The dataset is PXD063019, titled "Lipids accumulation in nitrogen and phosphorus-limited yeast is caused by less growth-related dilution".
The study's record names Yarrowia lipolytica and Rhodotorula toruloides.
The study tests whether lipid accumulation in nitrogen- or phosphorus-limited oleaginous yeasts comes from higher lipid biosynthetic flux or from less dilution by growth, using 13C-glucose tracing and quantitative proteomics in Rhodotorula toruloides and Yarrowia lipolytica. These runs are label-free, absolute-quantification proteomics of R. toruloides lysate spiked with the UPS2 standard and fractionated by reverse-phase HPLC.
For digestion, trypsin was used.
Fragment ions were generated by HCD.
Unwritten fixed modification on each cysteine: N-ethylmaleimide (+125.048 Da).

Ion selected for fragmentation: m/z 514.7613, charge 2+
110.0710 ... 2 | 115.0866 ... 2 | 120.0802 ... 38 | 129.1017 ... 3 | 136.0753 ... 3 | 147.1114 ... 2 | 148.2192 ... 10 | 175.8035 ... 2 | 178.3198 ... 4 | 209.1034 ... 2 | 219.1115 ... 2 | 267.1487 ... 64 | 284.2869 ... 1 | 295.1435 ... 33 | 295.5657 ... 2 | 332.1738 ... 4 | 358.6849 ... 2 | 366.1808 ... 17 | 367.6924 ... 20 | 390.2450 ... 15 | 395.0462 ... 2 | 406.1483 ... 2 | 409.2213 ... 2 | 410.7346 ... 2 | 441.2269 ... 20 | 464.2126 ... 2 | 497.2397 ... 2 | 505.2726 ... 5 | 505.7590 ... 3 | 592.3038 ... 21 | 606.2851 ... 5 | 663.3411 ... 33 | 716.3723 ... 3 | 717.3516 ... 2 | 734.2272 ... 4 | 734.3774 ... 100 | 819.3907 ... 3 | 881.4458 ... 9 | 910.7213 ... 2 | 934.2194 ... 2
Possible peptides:
* FFAASDSRK - 0.99
Mods: none
Formula: C46H69N13O14
Calculated mass: 1027.5087 Da
Intensity explained: 88%
Bonds covered: 7 of 8
Precursor neutral mass: 1027.508 Da
Ion assignments: 120.0802 = Imm-F; 129.1017 = y1-H2O+; 147.1114 = y1+; 219.1115 = internal FA; 267.1487 = a2+; 295.1435 = b2+; 332.1738 = y6++; 358.6849 = y7-H2O++; 366.1808 = b3+; 367.6924 = y7++; 390.2450 = y3+; 441.2269 = y8++; 505.2726 = y4+; 505.7590 = precursor-H2O++; 592.3038 = y5+; 663.3411 = y6+; 716.3723 = y7-H2O+; 717.3516 = y7-NH3+; 734.3774 = y7+; 881.4458 = y8+